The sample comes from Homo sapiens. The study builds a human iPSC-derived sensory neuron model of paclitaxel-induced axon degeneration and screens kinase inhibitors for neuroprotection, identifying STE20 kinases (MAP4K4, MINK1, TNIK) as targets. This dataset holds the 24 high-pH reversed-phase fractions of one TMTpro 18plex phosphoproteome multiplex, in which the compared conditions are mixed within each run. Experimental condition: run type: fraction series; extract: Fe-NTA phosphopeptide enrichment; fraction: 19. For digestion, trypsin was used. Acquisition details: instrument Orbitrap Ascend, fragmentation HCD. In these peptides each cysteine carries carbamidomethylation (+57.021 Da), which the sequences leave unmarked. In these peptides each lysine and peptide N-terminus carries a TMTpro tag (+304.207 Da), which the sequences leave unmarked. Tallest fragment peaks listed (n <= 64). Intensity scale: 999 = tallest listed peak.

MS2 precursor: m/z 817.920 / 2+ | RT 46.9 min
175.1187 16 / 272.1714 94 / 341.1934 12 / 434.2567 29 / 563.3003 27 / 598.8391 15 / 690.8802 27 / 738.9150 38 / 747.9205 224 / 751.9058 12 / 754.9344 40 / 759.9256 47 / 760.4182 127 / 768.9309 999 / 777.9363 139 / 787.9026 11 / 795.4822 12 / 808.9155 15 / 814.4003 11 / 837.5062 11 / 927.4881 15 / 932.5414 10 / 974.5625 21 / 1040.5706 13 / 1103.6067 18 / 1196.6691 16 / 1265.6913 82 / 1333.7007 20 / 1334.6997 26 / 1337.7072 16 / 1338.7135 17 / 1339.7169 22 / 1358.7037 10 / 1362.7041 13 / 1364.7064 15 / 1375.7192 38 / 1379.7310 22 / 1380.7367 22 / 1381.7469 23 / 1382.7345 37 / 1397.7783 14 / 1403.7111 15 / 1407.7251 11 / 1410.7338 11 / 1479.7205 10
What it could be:
1. EEHGGLIRS(ph)PR	99%
Mods: phosphorylation on S9
Theoretical neutral mass: 1633.8262 Da
Matched intensity: 57%
Bonds covered: 8 of 10
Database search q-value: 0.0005
Neutral mass: 1633.825 Da
Peak labels: y1 at 175.1187; y2 at 272.1714; y3-H3PO4 at 341.1934; b1 at 434.2567; b2 at 563.3003; b8 2+ at 598.8391; precursor-H3PO4 2+ at 768.9309; precursor-H2O 2+ at 808.9155; b5 at 814.4003; y8-H3PO4 at 837.5062; b6 at 927.4881; y9-H3PO4 at 974.5625; b7 at 1040.5706; y10-H3PO4 at 1103.6067; b8 at 1196.6691; b9-H3PO4 at 1265.6913